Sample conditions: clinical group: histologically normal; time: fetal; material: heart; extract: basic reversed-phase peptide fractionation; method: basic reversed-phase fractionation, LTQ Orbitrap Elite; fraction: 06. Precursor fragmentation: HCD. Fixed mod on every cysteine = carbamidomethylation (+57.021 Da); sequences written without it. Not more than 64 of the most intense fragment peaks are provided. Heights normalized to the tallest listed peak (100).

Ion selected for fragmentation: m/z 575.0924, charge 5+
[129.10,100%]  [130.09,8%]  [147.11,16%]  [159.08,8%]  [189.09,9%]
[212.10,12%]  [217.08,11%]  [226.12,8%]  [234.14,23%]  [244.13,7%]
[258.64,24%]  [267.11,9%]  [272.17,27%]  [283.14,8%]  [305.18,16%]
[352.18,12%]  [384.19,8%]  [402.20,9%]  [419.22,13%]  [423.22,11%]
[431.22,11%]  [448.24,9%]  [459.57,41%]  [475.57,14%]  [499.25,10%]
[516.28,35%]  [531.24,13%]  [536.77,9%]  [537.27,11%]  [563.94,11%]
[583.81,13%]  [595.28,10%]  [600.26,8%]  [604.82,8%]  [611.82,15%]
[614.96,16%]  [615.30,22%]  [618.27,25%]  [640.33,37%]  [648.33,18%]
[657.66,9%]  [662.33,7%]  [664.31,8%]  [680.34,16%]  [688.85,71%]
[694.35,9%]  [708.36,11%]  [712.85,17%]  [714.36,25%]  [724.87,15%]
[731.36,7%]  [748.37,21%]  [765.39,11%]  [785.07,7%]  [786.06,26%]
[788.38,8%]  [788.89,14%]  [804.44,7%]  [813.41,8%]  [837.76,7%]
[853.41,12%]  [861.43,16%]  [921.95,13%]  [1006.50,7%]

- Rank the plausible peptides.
  TDKGESLGIKHEEAPGHRPTTNPNASK, 0.99

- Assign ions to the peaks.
  y1-H2O at 129.10 | y13++ at 688.85 | y13+++ at 459.57 | y12++ at 640.33 | y5 at 516.28 | b22+++ at 786.06 | b6 at 618.27 | b20+++ at 714.36 | y5++ at 258.64 | y2 at 234.14 | y17+++ M+1 at 615.30 | b14++ at 748.37 | b12++ at 648.33 | b13++ at 712.85 | y3 at 305.18 | y1 at 147.11 | y13-NH3++ at 680.34 | y17+++ at 614.96 | y11++ at 611.82 | b13+++ at 475.57 | y15++ at 788.89 | b11++ at 583.81 | y4 at 419.22 | y17++ at 921.95 | b5 at 531.24 | y16++ at 853.41 | internal NP at 212.10 | b2 at 217.08 | b14+++ at 499.25 | y18+++ at 657.66 | a2 at 189.09 | b4 at 402.20 | internal HE at 267.11 | internal PGHR at 448.24 | b6-H2O at 600.26 | b4-H2O at 384.19 | b8 at 788.38 | internal APG at 226.12 | y1-NH3 at 130.09 | internal AS at 159.08 | internal PNA at 283.14 | internal DK at 244.13 | b7 at 731.36

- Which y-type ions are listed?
  y1, y2, y3, y4, y5, y11, y12, y13, y15, y16, y17 and y18.

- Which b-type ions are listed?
  b2, b4, b5, b6, b7, b8, b11, b12, b13, b14, b20 and b22.

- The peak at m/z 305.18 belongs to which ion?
  The m/z 305.18 peak is y3, meaning the last 3 residues (ASK), charge 1+.